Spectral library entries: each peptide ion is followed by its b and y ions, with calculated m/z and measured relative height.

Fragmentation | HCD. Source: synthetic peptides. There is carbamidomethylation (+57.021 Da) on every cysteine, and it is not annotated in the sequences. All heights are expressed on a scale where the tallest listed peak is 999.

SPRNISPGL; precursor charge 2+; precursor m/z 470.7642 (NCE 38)
132.102 120 y1+
185.092 70 b2+
189.123 90 y2+
284.664 50 b5++
286.176 999 y3+
328.180 50 b6++
341.193 130 b3+
373.208 60 y4+
376.706 30 b7++
455.236 380 b4+
568.320 320 b5+
655.352 839 b6+
756.436 20 y7+
809.426 200 b8+

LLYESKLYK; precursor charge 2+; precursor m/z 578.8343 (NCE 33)
147.113 90 y1+
227.175 280 b2+
310.176 90 y2+
390.239 20 b3+
423.260 90 y3+
465.750 180 y7++
519.281 10 b4+
522.292 90 y8++
551.355 50 y4+
638.387 290 y5+
734.408 60 b6+
767.430 360 y6+
847.492 30 b7+
930.493 999 y7+
1010.556 10 b8+
1043.577 190 y8+

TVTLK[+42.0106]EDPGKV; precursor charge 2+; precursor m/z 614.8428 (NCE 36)
201.123 330 b2+
246.181 120 y2+
258.145 10 y5++
302.171 130 b3+
303.203 70 y3+
400.255 999 y4+
515.282 100 y5+
644.325 100 y6+
814.430 260 y7+
927.515 100 y8+
1028.562 290 y9+

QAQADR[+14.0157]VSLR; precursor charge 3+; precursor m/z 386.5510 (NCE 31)
175.119 360 y1+
200.103 90 b2+
288.203 90 y2+
322.714 500 y5++
375.235 230 y3+
380.227 290 y6++
415.746 999 y7++
474.303 170 y4+
479.775 709 y8++
492.267 30 b9++
515.294 390 y9++

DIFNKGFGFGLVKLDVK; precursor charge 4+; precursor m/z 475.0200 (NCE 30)
147.113 280 y1+
229.118 360 b2+
246.181 999 y2+
301.697 10 y5++
309.666 20 b5++
351.231 50 y6++
361.208 40 y3+
376.187 30 b3+
407.773 30 y7++
436.284 120 y8++
469.950 30 y13+++
474.292 120 y4+
507.964 110 y14+++
509.818 90 y9++
538.329 430 y10++
551.300 20 b15+++
556.987 400 y15+++
602.387 220 y5+
611.863 110 y11++
640.374 629 y12++
701.456 240 y6+
704.422 50 y13++
712.390 280 b13++
761.443 60 y14++
814.540 50 y7+
871.561 220 y8+
1018.630 30 y9+
1075.651 50 y10+

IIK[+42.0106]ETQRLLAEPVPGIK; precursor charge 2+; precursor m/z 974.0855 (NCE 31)
147.113 70 y1+
260.197 60 y2+
317.218 20 y3+
397.281 20 b3+
414.271 999 y4+
512.811 30 b8++
569.353 20 b9++
604.872 60 b10++
610.392 130 y6+
669.393 20 b11++
810.472 20 y8+
917.543 20 y16++
1024.615 20 b8+
1137.699 90 b9+
1208.736 100 b10+
1337.779 320 b11+
1533.900 500 b13+

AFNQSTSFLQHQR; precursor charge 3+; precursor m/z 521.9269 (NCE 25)
175.119 20 y1+
219.113 200 b2+
303.178 40 y2+
333.156 10 b3+
414.727 10 y6++
440.236 50 y3+
458.243 70 y7++
508.767 110 y8++
552.283 380 y9++
568.295 60 y4+
616.313 160 y10++
673.334 999 y11++
681.379 40 y5+
746.868 60 y12++
828.448 20 y6+
915.480 20 y7+
1016.527 10 y8+
1103.559 40 y9+